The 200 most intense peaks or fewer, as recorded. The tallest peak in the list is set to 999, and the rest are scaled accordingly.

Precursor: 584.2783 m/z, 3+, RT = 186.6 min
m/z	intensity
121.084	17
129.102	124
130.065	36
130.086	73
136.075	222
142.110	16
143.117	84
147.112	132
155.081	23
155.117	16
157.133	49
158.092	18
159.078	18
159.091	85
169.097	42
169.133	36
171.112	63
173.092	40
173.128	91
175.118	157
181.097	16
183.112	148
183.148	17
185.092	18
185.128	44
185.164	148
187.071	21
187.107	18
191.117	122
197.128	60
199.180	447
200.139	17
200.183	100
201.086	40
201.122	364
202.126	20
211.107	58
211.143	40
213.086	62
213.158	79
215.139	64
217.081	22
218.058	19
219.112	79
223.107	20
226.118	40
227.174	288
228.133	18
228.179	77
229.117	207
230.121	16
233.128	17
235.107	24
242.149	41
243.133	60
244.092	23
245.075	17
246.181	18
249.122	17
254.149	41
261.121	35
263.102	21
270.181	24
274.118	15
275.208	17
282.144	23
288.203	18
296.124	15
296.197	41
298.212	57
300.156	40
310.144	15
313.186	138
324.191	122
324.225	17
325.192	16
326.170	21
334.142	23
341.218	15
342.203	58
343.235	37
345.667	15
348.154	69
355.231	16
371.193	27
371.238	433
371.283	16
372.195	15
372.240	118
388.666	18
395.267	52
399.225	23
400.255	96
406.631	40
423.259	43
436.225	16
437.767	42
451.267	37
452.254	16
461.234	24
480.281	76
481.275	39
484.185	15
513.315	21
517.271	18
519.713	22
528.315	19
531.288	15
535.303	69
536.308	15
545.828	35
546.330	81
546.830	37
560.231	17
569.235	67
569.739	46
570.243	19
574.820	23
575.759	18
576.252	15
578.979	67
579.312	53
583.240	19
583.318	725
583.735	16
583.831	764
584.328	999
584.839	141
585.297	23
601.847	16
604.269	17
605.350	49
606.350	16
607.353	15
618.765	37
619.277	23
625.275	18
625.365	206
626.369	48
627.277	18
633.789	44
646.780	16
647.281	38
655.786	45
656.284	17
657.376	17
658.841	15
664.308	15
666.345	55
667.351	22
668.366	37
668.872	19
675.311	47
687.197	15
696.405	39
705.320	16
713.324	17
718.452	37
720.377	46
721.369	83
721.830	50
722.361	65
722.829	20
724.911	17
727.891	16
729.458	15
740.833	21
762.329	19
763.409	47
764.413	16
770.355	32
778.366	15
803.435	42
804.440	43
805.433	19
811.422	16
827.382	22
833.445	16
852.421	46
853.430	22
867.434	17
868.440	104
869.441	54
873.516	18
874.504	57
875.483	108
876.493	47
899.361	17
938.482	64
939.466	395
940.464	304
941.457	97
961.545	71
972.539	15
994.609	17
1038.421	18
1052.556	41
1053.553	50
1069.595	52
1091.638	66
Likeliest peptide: EVLVGIEFDAPQGPVK with an iron(III) ion in place of three protons (+52.911 Da); the site is not settled
Probability: 90%
Peak identities:
m/z 147.11: y1+
m/z 246.18: y2+
m/z 343.24: y3+
m/z 400.26: y4+
m/z 528.32: y5+
m/z 625.37: y6+
m/z 313.19: y6++
m/z 696.41: y7+
m/z 811.42: y8+
m/z 627.28: y11++
m/z 655.79: y12++
m/z 705.32: y13++
m/z 229.12: b2+
m/z 342.20: b3+
m/z 129.10: y1-H2O+
m/z 130.09: y1-NH3+
m/z 618.77: y11-NH3++
m/z 646.78: y12-H2O++
m/z 211.11: b2-H2O+
m/z 324.19: b3-H2O+
m/z 423.26: b4-H2O+
m/z 480.28: b5-H2O+
m/z 201.12: a2+
m/z 254.15: GPV internal
m/z 270.18: LVG internal
m/z 202.13: a2+ isotope
m/z 230.12: b2+ isotope
m/z 325.19: b3-H2O+ isotope
m/z 626.37: y6+ isotope
m/z 656.28: y12++ isotope

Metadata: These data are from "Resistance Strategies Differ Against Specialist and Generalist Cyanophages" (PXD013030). Sample conditions: organism: Synechococcus; treatment: cyanophage infection. Peptides were produced with trypsin as the protease. Fragmentation was carried out by HCD, with Q Exactive as the instrument.